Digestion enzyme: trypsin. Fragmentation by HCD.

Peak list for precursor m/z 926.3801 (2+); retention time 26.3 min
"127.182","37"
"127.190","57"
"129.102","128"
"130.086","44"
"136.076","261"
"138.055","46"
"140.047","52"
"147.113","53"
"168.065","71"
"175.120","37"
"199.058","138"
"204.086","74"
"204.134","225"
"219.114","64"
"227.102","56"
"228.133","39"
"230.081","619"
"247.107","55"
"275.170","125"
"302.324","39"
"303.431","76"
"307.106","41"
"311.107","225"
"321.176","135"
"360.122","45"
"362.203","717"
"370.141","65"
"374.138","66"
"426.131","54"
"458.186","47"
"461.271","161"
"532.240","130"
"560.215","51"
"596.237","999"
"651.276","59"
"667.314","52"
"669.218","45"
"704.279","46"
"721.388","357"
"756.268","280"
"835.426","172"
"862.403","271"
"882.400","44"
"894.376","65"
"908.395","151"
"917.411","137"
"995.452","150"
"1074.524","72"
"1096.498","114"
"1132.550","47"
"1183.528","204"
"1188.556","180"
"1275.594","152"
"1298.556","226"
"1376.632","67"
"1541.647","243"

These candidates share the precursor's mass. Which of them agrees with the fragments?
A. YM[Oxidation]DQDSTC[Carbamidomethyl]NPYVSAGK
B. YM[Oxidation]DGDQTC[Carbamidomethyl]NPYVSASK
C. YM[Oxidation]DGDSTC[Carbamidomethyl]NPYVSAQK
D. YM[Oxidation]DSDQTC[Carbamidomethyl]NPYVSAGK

The answer is YM[Oxidation]DQDSTC[Carbamidomethyl]NPYVSAGK, option A. Ion types: b and y; matched: 15 for A, 4 for B, 5 for C and 12 for D.

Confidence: 0.99
Assignments: y(1)-18 129.10 | y(1)-17 130.09 | immonium Y 136.08 | y(1) 147.11 | y(2) 204.13 | b(2)-64 247.11 | y(3) 275.17 | b(2) 311.11 | y(4) 362.20 | b(3) 426.13 | y(5) 461.27 | b(5) 669.22 | y(7) 721.39 | y(8) 835.43 | precursor-64^2 894.38 | y(9) 995.45 | y(10) 1096.50 | y(11) 1183.53 | y(12) 1298.56 | y(14) 1541.65